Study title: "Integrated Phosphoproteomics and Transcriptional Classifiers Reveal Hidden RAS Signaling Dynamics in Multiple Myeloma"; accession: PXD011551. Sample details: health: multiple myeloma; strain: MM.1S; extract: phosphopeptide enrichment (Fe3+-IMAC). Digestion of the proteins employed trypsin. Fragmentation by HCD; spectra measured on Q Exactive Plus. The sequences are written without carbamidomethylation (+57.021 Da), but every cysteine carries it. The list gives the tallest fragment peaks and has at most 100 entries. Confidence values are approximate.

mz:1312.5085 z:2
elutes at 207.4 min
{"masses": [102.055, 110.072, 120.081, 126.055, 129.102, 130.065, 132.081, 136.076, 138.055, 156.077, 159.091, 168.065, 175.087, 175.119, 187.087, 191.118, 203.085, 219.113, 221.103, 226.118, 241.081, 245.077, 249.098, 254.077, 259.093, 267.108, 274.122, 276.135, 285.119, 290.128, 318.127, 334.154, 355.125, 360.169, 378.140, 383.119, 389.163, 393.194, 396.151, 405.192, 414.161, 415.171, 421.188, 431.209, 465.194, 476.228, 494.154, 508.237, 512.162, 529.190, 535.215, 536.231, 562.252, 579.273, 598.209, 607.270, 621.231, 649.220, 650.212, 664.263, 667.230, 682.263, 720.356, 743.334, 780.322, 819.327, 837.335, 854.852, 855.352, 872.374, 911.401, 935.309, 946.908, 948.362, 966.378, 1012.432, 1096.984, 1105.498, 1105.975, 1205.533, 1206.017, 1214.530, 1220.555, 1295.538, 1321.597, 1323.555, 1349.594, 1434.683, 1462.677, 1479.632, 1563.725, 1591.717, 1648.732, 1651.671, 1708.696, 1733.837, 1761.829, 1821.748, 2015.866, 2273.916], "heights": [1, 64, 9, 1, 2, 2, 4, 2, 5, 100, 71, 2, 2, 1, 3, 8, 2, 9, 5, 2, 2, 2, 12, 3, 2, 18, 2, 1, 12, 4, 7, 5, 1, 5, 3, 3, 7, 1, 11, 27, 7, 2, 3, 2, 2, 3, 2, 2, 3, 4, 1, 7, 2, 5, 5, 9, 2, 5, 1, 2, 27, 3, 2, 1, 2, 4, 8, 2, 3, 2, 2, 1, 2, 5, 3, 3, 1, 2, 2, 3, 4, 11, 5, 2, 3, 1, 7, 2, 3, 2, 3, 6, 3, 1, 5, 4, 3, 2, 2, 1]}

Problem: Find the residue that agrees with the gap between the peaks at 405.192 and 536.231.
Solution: Gap: 131.039 | Match: methionine (M) | Residue mass: 131.040

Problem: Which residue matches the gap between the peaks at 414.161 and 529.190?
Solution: Peak-to-peak difference 115.029; matches aspartate (D), residue mass 115.027.

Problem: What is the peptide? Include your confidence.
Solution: AFWMAIGGDRDEIEGLS[Phospho]S[Phospho]DEEH (prob. 99%)

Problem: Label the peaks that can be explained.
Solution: 156.077 is y1, 285.119 is y2, 414.161 is y3, 529.190 is y4, 219.113 is b2, 405.192 is b3, 536.231 is b4, 607.270 is b5, 720.356 is b6, 1220.555 is b11, 1349.594 is b12, 1462.677 is b13, 1591.717 is b14, 1648.732 is b15, 1761.829 is b16, 267.108 is y2-H2O, 396.151 is y3-H2O, 598.209 is y5-H3PO4, 935.309 is y8-H3PO4, 191.118 is a2, 508.237 is a4, 579.273 is a5, 1321.597 is a12, 1434.683 is a13, 1563.725 is a14, 1733.837 is a16, 203.085 is internal MA, 241.081 is internal EE-H2O, 245.077 is internal DE, 259.093 is internal EE, 318.127 is internal WM, 334.154 is internal FW, 389.163 is internal WMA, 465.194 is internal FWM, 102.055 is imm E, 110.072 is imm H, 120.081 is imm F, 159.091 is imm W

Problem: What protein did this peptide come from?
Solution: Alpha- and gamma-adaptin-binding protein p34 (AAGAB, Q6PD74), residues 294 to 315.

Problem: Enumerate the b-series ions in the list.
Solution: b2, b3, b4, b5, b6, b11, b12, b13, b14, b15 and b16.

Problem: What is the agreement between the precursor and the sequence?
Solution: Error in ppm: +1.9 (calculated m/z 1312.5060).

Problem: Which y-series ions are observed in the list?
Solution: y1, y2, y3 and y4.